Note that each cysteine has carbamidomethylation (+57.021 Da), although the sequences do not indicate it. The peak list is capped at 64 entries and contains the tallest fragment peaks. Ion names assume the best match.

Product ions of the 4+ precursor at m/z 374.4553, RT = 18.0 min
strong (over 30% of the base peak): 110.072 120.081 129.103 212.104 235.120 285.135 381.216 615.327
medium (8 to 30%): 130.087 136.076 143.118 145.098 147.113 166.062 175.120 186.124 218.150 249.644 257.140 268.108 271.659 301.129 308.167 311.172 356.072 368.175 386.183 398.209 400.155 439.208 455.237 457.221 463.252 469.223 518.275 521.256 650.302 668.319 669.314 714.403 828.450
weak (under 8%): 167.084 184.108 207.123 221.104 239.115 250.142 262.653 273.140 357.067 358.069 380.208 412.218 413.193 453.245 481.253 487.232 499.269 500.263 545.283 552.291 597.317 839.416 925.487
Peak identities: 147.11 y1 +K, 218.15 y2 +A, 381.22 y3 +Y, 518.28 y4 +H, 615.33 y5 +P, 308.17 y5^2, 714.40 y6 +V, 828.45 y7 +N, 925.49 y8 +P, 463.25 y8^2, 412.22 y11^3 +HTA, 499.27 b4, 129.10 y1-H2O, 130.09 y1-NH3, 500.26 y4-H2O, 380.21 b3-H2O, 481.25 b4-H2O, 552.29 b5-H2O, 184.11 internal PN-CO, 207.12 internal PH-CO, 212.10 internal PN, 221.10 internal HT-H2O, 235.12 internal PH, 239.12 internal HT, 257.14 internal FH-CO, 285.14 internal FH, 301.13 internal HY, 311.17 internal PNV, 368.18 internal FHT-H2O, 386.18 internal FHT, 457.22 internal FHTA, 469.22 internal PHYA, 545.28 internal PNVPH, 110.07 imm H, 120.08 imm F, 136.08 imm Y
Ranking:
1. LFHTAPNVPHYAK (0.99)
Modified residues: none
Formula: C71H103N19O17
Calculated monoisotopic mass: 1493.7779 Da
Precursor error: +9.5 ppm
Backbone bonds with an ion: 10 of 12
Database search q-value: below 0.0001
Source protein: Methionine aminopeptidase 1 (METAP1, P53582)
Stretches of unproven order: L1-F2, H3-T4

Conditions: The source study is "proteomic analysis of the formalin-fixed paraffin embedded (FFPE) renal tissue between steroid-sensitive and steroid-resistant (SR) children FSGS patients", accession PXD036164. Material from Homo sapiens was analysed. Experimental condition: material: kidney biopsy, formalin-fixed paraffin-embedded; clinical group: focal segmental glomerulosclerosis (children). enzyme=trypsin. These are HCD spectra acquired on Q Exactive HF.